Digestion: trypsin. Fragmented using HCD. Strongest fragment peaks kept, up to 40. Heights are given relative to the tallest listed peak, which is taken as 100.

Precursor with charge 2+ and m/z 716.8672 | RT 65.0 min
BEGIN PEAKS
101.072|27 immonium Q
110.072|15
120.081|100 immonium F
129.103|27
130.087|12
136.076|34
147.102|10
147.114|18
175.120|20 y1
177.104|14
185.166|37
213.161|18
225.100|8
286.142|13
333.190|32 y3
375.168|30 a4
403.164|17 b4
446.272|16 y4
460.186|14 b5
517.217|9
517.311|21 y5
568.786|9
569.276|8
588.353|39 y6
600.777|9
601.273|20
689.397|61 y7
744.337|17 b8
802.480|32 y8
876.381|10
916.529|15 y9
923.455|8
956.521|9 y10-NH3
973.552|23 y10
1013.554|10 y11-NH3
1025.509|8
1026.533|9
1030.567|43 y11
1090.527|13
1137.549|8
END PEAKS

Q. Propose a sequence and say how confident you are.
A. [Gln->pyro-Glu]-QSGFGGNLTAALGTR, probability 99%

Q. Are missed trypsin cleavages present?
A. No site was missed.